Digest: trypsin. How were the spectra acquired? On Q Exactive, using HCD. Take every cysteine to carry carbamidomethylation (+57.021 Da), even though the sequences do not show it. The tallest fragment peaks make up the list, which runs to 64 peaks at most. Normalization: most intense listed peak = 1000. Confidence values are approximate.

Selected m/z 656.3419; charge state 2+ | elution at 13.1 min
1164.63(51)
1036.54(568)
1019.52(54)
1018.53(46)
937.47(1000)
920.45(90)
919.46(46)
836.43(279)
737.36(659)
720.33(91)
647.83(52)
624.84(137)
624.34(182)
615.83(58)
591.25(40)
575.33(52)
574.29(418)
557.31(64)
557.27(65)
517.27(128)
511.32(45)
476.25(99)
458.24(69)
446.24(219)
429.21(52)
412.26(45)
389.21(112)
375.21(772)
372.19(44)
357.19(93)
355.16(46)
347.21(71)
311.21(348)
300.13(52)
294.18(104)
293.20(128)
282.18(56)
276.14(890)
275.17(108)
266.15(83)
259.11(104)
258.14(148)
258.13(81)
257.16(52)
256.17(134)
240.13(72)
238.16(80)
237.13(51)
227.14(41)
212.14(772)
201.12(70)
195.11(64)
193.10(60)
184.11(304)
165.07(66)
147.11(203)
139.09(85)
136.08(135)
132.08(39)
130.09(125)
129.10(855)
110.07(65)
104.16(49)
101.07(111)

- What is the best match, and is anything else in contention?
  M(+15.99)KVTVYGAGNQK - 0.99

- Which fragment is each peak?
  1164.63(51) [y11]
1036.54(568) [y10]
1019.52(54) [?]
1018.53(46) [y10-H2O]
937.47(1000) [y9]
920.45(90) [y9-NH3]
919.46(46) [y9-H2O]
836.43(279) [y8]
737.36(659) [y7]
720.33(91) [y7-NH3]
647.83(52) [parent-NH3++]
624.84(137) [?]
624.34(182) [parent-CH4SO++]
615.83(58) [?]
591.25(40) [?]
575.33(52) [b5]
574.29(418) [y6]
557.31(64) [b5-H2O]
557.27(65) [y6-NH3]
517.27(128) [y5]
511.32(45) [b5-CH4SO]
476.25(99) [b4]
458.24(69) [b4-H2O]
446.24(219) [y4]
429.21(52) [y4-NH3]
412.26(45) [b4-CH4SO]
389.21(112) [y3]
375.21(772) [b3]
372.19(44) [y3-NH3]
357.19(93) [b3-H2O]
355.16(46) [?]
347.21(71) [a3]
311.21(348) [b3-CH4SO]
300.13(52) [int(GNQ)]
294.18(104) [?]
293.20(128) [?]
282.18(56) [?]
276.14(890) [b2]
275.17(108) [y2]
266.15(83) [?]
259.11(104) [b2-NH3]
258.14(148) [y2-NH3]
258.13(81) [b2-H2O]
257.16(52) [y2-H2O]
256.17(134) [?]
240.13(72) [?]
238.16(80) [?]
237.13(51) [?]
227.14(41) [?]
212.14(772) [b2-CH4SO]
201.12(70) [int(VT)]
195.11(64) [?]
193.10(60) [?]
184.11(304) [?]
165.07(66) [?]
147.11(203) [y1]
139.09(85) [?]
136.08(135) [imm Y]
132.08(39) [?]
130.09(125) [y1-NH3]
129.10(855) [y1-H2O]
110.07(65) [?]
104.16(49) [?]
101.07(111) [imm Q]

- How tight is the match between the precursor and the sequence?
  The expected m/z is 656.3399, making the error +3.0 ppm.

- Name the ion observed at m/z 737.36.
  m/z 737.36 corresponds to y7, i.e. the last 7 residues (YGAGNQK), charge 1+.